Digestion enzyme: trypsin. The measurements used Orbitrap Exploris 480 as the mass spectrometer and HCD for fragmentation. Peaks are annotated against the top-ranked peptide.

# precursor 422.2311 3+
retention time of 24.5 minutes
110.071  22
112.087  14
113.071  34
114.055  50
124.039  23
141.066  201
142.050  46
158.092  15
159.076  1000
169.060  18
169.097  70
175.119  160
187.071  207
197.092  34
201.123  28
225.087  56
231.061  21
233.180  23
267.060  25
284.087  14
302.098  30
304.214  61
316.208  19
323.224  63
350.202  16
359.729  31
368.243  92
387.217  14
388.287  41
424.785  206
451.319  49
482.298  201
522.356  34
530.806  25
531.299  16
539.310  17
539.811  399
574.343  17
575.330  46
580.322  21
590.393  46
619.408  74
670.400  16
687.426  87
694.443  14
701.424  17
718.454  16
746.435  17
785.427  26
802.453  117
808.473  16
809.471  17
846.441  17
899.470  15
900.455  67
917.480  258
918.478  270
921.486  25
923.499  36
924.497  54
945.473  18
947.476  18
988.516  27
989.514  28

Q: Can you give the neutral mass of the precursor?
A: The neutral mass is 1263.671 Da, from (m/z − 1.00728) × 3.

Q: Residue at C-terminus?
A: That is arginine (R).

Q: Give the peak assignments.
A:
112.087 Imm-R-NH3
158.092 y1-NH3
159.076 a2
169.060 b2-H2O
175.119 y1
187.071 b2
231.061 internal DD
284.087 b3-H2O
302.098 b3
304.214 y2++
359.729 y3-NH3++
368.243 y3++
424.785 y4++
482.298 y5++
530.806 y6-H2O++
531.299 y6-NH3++
539.811 y6++
575.330 y7++
590.393 y2-NH3
718.454 y3-NH3

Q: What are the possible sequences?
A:
  DADDLQK(tmtpro)R (0.99)

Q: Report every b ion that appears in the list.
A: b2 and b3.

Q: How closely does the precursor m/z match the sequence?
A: The computed m/z is 422.2321; the error is therefore -2.3 ppm.

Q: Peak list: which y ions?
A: y1, y2, y3, y4, y5, y6 and y7.